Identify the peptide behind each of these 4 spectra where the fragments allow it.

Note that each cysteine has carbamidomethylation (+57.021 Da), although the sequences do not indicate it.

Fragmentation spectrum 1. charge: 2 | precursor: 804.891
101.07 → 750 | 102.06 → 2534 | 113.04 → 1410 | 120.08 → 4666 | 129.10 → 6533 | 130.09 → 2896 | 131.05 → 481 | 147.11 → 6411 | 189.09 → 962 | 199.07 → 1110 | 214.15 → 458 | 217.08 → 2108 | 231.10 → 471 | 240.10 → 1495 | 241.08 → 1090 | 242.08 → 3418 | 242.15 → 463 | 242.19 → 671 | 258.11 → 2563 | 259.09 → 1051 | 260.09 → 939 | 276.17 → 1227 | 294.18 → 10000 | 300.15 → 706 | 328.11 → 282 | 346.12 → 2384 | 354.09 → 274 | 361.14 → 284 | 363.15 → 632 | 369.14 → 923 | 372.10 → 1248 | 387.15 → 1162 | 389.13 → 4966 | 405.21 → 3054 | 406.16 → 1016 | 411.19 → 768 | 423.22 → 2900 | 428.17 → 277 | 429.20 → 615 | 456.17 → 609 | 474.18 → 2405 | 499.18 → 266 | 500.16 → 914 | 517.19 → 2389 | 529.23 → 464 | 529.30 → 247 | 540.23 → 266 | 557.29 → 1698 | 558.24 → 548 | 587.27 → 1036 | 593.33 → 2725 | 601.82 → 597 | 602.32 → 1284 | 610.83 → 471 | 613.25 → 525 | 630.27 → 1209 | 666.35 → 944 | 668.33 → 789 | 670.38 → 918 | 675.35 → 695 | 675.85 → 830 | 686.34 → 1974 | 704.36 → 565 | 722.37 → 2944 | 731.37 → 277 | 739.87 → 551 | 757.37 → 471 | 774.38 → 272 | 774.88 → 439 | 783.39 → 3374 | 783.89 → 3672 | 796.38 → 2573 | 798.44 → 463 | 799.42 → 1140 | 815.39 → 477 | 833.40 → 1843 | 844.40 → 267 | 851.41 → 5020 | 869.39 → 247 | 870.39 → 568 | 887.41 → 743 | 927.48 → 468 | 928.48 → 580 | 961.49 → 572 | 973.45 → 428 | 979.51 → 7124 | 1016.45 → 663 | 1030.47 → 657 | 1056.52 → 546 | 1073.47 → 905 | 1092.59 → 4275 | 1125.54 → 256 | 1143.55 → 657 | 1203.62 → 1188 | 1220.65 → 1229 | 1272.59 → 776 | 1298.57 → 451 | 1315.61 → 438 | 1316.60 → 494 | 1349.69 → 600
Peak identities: 147.11 y1; 294.18 y2; 423.22 y3; 593.33 y5; 722.37 y6; 851.41 y7; 979.51 y8; 1092.59 y9; 1220.65 y10; 610.83 y10++; 1349.69 y11; 675.35 y11++; 739.87 y12++; 131.05 b1; 260.09 b2; 389.13 b3; 517.19 b4; 630.27 b5; 887.41 b7; 1016.45 b8; 1073.47 b9; 1315.61 b11; 129.10 y1-H2O; 130.09 y1-NH3; 276.17 y2-H2O; 405.21 y3-H2O; 704.36 y6-H2O; 833.40 y7-H2O; 961.49 y8-H2O; 1203.62 y10-NH3; 601.82 y10-H2O++; 602.32 y10-NH3++; 666.35 y11-H2O++; 242.08 b2-H2O; 499.18 b4-H2O; 500.16 b4-NH3; 613.25 b5-NH3; 869.39 b7-H2O; 870.39 b7-NH3; 1298.57 b11-NH3; 361.14 a3; 796.38 precursor-NH3++; 214.15 int(QL-CO); 231.10 int(EE-CO); 240.10 int(EQ-H2O); 241.08 int(EE-H2O); 242.15 int(QL); 242.19 int(LK); 258.11 int(EQ); 259.09 int(EE); 300.15 int(EGI); 369.14 int(EEQ-H2O); 387.15 int(EEQ); 429.20 int(EEGI); 101.07 immonium Q; 102.06 immonium E; 120.08 immonium F; 675.85 y11++ M+1; 1316.60 b11 M+1
Proposed peptides: {"[Carbamyl]-SEEQLKEEGIEFK": "90%"}

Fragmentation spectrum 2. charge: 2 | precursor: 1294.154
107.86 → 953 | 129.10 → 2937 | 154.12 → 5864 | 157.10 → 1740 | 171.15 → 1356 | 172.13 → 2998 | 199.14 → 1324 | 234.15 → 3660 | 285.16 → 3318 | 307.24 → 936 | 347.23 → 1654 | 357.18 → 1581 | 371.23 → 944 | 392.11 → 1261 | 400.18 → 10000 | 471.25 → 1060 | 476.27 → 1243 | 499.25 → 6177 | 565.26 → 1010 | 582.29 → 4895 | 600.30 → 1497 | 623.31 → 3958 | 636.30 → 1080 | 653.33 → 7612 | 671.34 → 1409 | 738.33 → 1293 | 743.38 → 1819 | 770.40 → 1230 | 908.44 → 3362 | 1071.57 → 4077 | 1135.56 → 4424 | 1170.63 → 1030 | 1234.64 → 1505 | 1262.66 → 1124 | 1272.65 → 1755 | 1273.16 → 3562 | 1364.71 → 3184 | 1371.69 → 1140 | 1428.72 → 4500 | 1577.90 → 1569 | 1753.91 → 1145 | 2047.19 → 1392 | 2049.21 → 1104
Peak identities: 234.15 y2; 347.23 y3; 476.27 y4; 623.31 y5; 738.33 y6; 908.44 y8; 1135.56 y11; 1234.64 y12; 1371.69 y13; 1428.72 y14; 157.10 b1; 285.16 b3; 400.18 b4; 499.25 b5; 600.30 b6; 671.34 b7; 770.40 b8; 1071.57 y11-CH4SO; 1170.63 y12-CH4SO; 1364.71 y14-CH4SO; 1753.91 y17-CH4SO; 582.29 b6-H2O; 653.33 b7-H2O; 129.10 a1; 471.25 a5; 371.23 int(VTAV); 392.11 int(DM[Oxidation]E)
Proposed peptides: {"[Carbamyl]-LGADVTAVEFLGHVGGIGIDM[Oxidation]EISK": "90%"}

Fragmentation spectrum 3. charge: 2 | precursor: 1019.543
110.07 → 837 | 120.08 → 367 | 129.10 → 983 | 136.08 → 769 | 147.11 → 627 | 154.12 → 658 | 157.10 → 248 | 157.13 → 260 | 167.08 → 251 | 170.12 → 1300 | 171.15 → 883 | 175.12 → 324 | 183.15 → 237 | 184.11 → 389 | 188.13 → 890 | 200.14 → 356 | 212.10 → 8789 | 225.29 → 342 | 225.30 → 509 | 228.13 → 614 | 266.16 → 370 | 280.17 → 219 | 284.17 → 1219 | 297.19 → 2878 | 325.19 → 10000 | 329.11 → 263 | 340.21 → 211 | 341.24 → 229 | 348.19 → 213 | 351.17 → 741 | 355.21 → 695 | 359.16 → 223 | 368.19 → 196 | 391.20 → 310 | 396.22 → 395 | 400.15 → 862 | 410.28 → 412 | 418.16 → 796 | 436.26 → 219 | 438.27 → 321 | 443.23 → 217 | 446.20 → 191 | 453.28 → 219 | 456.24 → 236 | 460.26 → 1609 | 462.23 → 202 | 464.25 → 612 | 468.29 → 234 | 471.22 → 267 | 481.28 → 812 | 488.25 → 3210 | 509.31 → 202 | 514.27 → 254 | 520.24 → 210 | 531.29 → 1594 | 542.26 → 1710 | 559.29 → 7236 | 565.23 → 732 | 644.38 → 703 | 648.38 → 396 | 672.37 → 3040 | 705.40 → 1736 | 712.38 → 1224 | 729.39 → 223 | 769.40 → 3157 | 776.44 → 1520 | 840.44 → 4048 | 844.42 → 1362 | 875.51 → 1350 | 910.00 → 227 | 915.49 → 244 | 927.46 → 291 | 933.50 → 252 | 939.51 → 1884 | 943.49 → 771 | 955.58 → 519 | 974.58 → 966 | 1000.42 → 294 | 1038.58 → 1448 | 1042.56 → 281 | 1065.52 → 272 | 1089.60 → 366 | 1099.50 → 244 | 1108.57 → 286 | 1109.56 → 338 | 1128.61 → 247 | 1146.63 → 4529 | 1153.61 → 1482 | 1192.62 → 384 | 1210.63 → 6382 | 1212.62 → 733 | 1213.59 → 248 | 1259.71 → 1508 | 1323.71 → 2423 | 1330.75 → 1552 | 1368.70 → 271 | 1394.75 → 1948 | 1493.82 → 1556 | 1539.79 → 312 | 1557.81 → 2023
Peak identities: 147.11 y1; 284.17 y2; 355.21 y3; 468.29 y4; 712.38 y6; 769.40 y7; 840.44 y8; 939.51 y9; 1038.58 y10; 1153.61 y11; 1210.63 y12; 1323.71 y13; 1394.75 y14; 1557.81 y15; 157.10 b1; 368.19 b3; 481.28 b4; 266.16 y2-H2O; 648.38 y6-CH4SO; 705.40 y7-CH4SO; 776.44 y8-CH4SO; 875.51 y9-CH4SO; 974.58 y10-CH4SO; 1089.60 y11-CH4SO; 1146.63 y12-CH4SO; 1192.62 y12-H2O; 1259.71 y13-CH4SO; 1330.75 y14-CH4SO; 1493.82 y15-CH4SO; 1539.79 y15-H2O; 351.17 b3-NH3; 464.25 b4-NH3; 129.10 a1; 453.28 a4; 228.13 int(VAG); 325.19 int(PNI); 348.19 int(IYA); 391.20 int(NIY); 462.23 int(NIYA); 488.25 int(PNIY); 559.29 int(PNIYA); 672.37 int(PNIYAI); 110.07 immonium H; 136.08 immonium Y
Proposed peptides: {"[Carbamyl]-IPNIYAIGDVVAGPM[Oxidation]LAHK": "75%"}

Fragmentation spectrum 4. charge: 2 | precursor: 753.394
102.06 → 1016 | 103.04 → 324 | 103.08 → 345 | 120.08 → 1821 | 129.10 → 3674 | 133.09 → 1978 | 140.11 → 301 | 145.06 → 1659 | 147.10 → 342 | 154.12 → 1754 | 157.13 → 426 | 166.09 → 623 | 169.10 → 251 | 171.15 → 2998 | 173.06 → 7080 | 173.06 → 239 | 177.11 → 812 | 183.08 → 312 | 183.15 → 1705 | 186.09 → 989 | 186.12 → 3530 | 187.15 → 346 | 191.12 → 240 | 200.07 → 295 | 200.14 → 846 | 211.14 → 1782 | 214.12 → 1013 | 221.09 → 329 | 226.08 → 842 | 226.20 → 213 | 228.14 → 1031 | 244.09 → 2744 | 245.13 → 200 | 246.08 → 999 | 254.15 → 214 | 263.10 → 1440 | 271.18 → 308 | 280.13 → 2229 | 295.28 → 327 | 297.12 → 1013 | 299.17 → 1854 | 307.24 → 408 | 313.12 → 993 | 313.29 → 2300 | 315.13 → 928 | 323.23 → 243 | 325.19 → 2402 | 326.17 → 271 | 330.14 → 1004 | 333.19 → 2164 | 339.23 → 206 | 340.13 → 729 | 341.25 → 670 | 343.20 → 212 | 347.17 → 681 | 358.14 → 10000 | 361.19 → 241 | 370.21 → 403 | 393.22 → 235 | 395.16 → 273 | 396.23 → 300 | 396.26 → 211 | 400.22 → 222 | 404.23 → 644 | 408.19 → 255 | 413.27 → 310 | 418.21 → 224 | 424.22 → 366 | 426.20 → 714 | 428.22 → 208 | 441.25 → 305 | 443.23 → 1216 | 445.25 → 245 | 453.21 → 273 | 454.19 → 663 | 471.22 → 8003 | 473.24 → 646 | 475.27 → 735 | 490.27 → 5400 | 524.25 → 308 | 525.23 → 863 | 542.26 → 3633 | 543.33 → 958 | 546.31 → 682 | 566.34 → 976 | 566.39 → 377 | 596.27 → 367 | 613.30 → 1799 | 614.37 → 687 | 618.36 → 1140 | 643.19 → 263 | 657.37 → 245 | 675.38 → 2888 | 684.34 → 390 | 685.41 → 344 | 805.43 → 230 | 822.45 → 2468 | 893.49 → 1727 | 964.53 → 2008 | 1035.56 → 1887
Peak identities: 166.09 y1; 280.13 y2; 393.22 y3; 490.27 y4; 618.36 y5; 675.38 y6; 822.45 y7; 893.49 y8; 964.53 y9; 1035.56 y10; 173.06 b1; 244.09 b2; 358.14 b3; 471.22 b4; 542.26 b5; 613.30 b6; 684.34 b7; 263.10 y2-NH3; 473.24 y4-NH3; 805.43 y7-NH3; 226.08 b2-H2O; 340.13 b3-H2O; 453.21 b4-H2O; 454.19 b4-NH3; 524.25 b5-H2O; 525.23 b5-NH3; 596.27 b6-NH3; 145.06 a1; 330.14 a3; 443.23 a4; 183.15 int(PI-CO); 186.09 int(AN); 186.12 int(GK); 200.14 int(NL-CO); 211.14 int(PI); 214.12 int(AAA); 228.14 int(NL); 299.17 int(ANL); 325.19 int(PIN); 333.19 int(FGK); 347.17 int(AAFG); 361.19 int(AAAF); 370.21 int(ANLA); 396.26 int(GKPI); 404.23 int(AFGK); 102.06 immonium E; 120.08 immonium F
Proposed peptides: {"[Carbamyl]-EANLAAAFGKPINF": "90%"}

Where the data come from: The material is from Mus musculus. The sample: strain: NIH3T3; material: cell lysate; extract: biotinylated 20(S)-hydroxycholesterol probe pulldown. Enzyme: trypsin. Spectra were acquired by HCD fragmentation.